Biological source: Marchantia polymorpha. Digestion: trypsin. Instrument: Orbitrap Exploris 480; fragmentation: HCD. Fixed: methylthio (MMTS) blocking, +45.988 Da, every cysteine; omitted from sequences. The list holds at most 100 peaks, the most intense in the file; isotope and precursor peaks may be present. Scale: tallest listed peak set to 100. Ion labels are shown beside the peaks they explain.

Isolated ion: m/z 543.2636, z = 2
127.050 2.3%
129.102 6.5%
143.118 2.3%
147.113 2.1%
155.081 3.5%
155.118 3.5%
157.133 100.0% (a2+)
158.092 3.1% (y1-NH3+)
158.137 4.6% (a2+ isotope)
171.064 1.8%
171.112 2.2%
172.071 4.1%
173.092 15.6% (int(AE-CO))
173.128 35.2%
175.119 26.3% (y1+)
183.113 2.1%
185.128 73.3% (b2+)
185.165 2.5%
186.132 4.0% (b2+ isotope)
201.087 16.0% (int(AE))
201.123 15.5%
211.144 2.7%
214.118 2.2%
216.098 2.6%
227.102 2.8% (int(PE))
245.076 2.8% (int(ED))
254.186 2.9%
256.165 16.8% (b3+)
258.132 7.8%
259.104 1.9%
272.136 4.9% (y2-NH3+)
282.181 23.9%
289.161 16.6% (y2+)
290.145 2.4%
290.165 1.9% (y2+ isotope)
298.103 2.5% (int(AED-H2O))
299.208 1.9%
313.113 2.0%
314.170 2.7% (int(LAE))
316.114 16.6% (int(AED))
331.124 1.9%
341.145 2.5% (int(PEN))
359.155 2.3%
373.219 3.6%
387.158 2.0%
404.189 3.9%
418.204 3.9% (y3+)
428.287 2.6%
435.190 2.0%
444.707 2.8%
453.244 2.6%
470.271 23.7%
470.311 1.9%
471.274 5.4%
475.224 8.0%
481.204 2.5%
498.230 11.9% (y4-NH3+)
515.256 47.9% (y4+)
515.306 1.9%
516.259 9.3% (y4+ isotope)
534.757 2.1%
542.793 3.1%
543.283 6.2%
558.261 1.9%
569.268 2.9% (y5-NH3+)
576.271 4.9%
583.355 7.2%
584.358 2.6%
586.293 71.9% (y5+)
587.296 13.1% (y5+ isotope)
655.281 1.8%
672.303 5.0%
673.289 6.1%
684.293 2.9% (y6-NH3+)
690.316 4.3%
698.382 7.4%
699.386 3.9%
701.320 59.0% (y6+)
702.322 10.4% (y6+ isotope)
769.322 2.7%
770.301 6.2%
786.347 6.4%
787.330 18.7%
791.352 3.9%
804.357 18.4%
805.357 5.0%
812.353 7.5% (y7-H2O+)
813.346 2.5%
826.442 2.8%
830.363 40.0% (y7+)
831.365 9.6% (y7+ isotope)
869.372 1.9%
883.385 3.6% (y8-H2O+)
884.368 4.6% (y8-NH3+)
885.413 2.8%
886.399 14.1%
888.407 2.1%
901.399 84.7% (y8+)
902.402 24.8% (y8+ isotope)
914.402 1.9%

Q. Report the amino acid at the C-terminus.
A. Arginine, symbol R.

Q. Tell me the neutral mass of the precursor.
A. Neutral mass = 2 × (m/z − 1.00728) = 1084.513 Da.

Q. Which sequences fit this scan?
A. ALAEDAPENR, near certain, 99%

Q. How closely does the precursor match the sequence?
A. Error -2.1 ppm vs. calculated m/z 543.2647.

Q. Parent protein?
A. Ureide permease (AXG93_4368s2290, A0A176VY90), residues 213 to 222 (other genes whose proteins hold it: 1).